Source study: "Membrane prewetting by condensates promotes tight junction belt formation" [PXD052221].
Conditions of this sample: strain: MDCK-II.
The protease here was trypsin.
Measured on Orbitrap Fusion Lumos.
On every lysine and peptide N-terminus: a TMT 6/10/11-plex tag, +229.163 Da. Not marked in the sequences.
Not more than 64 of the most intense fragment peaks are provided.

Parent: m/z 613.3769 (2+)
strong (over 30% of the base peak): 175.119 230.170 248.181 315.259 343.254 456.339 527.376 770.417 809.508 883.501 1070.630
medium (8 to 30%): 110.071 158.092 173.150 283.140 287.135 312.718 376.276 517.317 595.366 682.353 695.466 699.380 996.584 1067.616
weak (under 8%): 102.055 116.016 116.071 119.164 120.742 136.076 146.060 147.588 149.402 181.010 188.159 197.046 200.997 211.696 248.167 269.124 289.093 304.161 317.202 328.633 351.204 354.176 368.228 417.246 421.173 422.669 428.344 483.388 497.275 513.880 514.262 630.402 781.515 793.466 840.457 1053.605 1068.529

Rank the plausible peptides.
IIAPANLER - good

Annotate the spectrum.
230.170 (cleaved tag), 883.501 (y8), 175.119 (y1), 527.376 (b3), 343.254 (b1), 770.417 (y7), 315.259 (a1), 456.339 (b2), 809.508 (b6), 699.380 (y6), 695.466 (b5), 283.140 (PAN internal), 682.353 (y6-NH3), 287.135 (y2-NH3), 158.092 (y1-NH3), 781.515 (a6), 428.344 (a2), 514.262 (y4-NH3), 354.176 (APAN internal), 304.161 (y2), 417.246 (y3), 102.055 (imm(E))

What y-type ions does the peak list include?
y1, y2, y3, y6, y7 and y8.